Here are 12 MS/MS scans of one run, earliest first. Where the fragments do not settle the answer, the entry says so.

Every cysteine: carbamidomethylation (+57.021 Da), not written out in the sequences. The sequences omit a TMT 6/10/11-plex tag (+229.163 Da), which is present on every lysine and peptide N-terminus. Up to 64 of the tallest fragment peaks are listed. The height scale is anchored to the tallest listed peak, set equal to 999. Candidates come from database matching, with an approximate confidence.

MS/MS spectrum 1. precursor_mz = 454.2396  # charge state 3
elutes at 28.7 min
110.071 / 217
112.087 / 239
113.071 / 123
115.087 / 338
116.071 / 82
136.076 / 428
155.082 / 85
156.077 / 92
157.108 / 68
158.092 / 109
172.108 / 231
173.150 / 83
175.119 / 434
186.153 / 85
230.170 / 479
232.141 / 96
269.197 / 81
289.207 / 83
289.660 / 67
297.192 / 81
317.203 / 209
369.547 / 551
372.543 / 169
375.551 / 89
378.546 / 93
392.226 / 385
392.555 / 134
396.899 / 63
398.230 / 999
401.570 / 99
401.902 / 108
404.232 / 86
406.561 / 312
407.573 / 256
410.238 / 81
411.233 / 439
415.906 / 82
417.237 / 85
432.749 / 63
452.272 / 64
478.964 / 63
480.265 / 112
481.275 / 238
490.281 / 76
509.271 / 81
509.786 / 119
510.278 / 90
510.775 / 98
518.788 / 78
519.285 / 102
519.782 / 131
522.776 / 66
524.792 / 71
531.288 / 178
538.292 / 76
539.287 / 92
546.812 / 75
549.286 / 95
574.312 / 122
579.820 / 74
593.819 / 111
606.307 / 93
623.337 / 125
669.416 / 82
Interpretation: no reliable match
Precursor neutral mass: 1359.697 Da

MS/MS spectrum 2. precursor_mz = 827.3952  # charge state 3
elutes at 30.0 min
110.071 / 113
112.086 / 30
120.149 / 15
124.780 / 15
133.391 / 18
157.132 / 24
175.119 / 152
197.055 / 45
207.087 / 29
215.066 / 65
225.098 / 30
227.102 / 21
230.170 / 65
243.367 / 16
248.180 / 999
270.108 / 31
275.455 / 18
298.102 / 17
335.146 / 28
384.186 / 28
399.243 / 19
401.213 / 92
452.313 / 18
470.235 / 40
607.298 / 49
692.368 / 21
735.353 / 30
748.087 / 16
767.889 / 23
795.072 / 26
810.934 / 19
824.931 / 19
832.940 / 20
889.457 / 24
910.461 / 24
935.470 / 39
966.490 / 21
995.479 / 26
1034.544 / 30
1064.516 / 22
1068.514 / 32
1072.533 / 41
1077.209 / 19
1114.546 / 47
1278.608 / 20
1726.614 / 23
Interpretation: no confident match
Precursor neutral mass: 2479.164 Da

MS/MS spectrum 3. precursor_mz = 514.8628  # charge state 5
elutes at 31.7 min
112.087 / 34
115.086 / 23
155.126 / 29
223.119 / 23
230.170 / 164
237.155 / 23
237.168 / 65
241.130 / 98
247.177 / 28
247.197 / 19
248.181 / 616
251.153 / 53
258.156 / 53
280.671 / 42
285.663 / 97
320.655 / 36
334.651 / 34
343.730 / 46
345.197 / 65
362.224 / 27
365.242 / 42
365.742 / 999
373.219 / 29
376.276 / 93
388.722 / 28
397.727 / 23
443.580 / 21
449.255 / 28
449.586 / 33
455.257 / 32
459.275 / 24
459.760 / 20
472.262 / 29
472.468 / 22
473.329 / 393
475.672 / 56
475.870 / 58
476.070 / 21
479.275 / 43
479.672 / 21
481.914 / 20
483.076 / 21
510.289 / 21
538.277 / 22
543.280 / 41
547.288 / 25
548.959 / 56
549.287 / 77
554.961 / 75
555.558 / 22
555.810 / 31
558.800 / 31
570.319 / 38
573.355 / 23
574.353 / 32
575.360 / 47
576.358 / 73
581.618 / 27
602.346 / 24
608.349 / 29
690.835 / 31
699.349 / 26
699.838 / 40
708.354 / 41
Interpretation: no reliable match
Precursor neutral mass: 2569.278 Da

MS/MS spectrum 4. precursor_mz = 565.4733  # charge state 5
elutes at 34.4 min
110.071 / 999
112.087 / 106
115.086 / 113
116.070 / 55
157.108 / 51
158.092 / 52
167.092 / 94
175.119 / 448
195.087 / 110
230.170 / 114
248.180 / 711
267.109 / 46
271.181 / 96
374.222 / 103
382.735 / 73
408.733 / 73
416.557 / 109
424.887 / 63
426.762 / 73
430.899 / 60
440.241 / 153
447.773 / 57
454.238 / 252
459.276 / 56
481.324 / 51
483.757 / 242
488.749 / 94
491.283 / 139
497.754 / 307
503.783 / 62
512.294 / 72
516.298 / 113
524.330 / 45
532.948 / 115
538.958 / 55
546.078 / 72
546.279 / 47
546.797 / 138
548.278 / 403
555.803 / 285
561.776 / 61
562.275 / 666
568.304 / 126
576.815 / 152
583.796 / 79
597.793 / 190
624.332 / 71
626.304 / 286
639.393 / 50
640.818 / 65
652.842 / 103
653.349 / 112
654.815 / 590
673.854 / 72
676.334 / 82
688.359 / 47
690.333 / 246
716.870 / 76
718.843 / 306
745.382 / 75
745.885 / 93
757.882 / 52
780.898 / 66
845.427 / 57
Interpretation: no confident match
Precursor neutral mass: 2822.330 Da

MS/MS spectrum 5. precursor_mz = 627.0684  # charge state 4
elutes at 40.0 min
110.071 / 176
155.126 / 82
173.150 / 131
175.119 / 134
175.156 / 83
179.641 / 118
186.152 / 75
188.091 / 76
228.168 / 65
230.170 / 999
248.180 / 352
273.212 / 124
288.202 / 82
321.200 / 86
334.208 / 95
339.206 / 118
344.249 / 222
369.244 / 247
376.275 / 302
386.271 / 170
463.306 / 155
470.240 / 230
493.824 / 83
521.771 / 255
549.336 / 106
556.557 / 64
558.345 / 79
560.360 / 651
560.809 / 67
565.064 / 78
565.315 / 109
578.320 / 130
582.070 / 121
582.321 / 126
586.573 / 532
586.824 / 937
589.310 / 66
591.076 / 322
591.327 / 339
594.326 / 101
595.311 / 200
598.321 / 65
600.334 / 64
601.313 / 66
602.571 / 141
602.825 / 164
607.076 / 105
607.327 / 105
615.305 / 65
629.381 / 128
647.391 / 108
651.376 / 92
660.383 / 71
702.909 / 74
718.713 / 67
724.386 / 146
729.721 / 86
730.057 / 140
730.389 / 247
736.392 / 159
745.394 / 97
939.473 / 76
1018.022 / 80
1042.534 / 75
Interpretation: unassigned
Precursor neutral mass: 2504.244 Da

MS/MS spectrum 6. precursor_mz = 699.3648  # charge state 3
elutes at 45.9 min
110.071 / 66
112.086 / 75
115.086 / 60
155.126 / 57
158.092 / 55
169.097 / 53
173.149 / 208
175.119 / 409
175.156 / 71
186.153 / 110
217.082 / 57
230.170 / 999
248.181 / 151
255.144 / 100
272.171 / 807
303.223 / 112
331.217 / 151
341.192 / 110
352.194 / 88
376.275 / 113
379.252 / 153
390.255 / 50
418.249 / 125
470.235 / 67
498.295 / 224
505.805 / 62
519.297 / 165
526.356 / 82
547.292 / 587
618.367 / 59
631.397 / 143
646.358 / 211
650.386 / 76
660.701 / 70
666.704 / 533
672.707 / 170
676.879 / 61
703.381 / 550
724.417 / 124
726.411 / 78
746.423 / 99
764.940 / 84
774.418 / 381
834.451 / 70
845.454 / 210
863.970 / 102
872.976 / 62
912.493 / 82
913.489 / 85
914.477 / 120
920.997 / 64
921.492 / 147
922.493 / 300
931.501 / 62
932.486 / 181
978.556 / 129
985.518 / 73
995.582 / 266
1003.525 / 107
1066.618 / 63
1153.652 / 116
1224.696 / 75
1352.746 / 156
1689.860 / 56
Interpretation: S(ph)YSPRNSRPTGRPRR 10% or SYS(ph)PRNSRPTGRPRR 10% or SY(ph)SPRNSRPTGRPRR 5% or SYSPRNS(ph)RPTGRPRR 5% or other 70%
Precursor neutral mass: 2095.073 Da
Peak annotations, assuming the first: y1 175.119, y2 331.217, y8 995.582, y8^2+ 498.295, y11 1352.746, y11^2+ 676.879, y1-17 158.092, y6-18 724.417, y8-17 978.556, b13-98^2+ 834.451, b14-98^2+ 912.493, precursor-98^3+ 666.704, imm R-17 112.086

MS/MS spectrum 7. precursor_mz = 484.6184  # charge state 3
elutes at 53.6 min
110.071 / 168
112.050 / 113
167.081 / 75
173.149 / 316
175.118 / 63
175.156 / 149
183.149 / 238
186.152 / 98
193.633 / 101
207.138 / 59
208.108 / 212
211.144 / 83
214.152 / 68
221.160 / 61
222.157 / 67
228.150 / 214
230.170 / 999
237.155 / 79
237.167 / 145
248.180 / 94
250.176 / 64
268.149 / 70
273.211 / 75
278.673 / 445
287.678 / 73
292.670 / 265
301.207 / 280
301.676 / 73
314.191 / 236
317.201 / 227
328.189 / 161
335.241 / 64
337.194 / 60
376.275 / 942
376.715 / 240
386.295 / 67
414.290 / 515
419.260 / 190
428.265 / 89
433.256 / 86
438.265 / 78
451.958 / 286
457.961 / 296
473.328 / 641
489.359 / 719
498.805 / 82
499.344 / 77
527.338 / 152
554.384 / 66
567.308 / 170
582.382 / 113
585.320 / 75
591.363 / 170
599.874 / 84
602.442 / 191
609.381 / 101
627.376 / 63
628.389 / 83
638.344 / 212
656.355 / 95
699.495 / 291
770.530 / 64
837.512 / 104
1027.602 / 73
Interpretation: S(ph)REAPILK 98%
Elemental formula: C56[13C]8H113N14[15N]2O19P; Monoisotopic mass: 1450.8315 Da; Mass error: +1.3 ppm; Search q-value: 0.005; Taxon: Homo sapiens; Precursor neutral mass: 1450.833 Da
Peak annotations: y1 376.275, y2 489.359, y3 602.442, y4 699.495, y5 770.530, b2-98^2+ 228.150, b3-98^2+ 292.670, b4-98^2+ 328.189, b5-98^2+ 376.715, b6-98^2+ 433.256, precursor-98^3+ 451.958, whole tag 230.170

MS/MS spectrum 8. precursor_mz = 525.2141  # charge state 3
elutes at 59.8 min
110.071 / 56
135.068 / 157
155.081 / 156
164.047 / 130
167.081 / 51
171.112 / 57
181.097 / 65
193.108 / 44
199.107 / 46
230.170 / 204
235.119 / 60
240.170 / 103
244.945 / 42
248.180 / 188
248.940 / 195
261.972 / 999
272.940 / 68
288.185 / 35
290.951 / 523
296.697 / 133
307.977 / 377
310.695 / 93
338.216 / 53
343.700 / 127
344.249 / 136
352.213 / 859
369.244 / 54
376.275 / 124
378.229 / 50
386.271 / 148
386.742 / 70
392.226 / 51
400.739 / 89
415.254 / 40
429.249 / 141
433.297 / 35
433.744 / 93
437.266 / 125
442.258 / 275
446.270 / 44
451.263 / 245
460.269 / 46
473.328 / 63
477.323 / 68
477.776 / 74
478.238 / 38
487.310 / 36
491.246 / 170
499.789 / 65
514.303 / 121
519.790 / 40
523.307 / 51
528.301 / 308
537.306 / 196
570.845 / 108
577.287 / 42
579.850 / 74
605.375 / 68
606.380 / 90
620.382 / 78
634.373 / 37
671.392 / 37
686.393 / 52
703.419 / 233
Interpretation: no confident match
Precursor neutral mass: 1572.620 Da

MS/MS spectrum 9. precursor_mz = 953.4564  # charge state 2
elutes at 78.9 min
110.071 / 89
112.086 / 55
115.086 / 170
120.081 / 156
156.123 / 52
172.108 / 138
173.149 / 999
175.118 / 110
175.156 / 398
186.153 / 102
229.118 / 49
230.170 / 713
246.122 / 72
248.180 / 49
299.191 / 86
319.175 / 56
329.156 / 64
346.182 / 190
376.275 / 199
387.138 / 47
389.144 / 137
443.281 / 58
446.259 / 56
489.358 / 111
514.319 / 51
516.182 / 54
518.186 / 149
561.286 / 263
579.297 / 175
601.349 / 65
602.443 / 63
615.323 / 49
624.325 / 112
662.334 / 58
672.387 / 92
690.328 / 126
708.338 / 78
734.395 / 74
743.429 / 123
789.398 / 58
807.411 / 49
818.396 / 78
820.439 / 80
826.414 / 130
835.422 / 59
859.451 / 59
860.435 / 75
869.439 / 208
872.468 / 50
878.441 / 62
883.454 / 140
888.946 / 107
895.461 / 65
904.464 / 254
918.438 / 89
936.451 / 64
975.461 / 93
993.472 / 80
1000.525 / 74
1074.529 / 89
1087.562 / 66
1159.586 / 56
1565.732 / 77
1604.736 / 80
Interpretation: none found
Precursor neutral mass: 1904.898 Da

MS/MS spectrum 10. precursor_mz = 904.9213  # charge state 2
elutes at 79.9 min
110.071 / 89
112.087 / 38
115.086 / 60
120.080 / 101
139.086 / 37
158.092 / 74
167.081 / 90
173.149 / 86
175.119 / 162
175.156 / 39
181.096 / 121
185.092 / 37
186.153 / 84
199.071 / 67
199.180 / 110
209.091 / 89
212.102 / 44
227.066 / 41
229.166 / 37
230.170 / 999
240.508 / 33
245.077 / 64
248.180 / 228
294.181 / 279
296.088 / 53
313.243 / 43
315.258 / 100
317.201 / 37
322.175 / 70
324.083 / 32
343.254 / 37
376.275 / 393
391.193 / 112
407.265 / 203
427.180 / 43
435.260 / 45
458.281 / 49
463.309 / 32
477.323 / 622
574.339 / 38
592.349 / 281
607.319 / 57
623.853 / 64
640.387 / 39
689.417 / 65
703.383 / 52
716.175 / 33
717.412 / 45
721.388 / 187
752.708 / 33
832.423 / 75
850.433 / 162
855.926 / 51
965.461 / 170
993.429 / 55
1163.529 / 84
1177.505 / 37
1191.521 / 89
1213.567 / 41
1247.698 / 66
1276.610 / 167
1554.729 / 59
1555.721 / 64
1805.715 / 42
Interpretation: none found
Precursor neutral mass: 1807.828 Da

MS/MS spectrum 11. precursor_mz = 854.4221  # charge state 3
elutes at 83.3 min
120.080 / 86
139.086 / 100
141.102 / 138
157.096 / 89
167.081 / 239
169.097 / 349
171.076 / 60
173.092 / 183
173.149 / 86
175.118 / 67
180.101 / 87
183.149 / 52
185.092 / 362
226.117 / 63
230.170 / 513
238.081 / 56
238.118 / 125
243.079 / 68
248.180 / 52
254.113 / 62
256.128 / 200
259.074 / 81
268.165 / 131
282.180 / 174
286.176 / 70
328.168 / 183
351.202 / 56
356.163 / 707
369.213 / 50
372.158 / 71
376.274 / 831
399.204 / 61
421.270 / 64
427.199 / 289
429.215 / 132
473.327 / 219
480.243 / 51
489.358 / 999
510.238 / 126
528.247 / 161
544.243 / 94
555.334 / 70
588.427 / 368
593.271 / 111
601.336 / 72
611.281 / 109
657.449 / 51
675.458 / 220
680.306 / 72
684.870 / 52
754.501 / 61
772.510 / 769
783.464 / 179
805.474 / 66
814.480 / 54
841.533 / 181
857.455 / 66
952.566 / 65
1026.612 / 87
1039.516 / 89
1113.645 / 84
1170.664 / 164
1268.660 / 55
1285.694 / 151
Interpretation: none found
Precursor neutral mass: 2560.244 Da

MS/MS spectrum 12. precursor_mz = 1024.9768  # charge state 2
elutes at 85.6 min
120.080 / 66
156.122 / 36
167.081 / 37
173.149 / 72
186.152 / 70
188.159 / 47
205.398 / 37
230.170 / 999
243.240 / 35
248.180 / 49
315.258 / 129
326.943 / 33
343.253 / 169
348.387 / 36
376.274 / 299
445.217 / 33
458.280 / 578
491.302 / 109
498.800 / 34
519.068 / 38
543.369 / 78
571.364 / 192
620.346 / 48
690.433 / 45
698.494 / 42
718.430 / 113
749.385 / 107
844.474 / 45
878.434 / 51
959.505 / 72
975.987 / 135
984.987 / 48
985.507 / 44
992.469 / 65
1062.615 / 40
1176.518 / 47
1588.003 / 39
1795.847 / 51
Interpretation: unassigned
Precursor neutral mass: 2047.939 Da

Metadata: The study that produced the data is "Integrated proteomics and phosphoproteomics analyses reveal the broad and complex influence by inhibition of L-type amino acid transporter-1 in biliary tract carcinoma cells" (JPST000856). Sample organism: Homo sapiens. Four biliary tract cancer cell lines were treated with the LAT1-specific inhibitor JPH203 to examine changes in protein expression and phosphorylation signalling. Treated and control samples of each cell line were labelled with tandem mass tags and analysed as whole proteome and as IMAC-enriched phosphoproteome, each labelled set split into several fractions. Sample details: strain: HuCCT1; material: biliary tract cancer cells; extract: IMAC phosphopeptide enrichment. Proteins were digested with trypsin. Spectrometer: Q Exactive.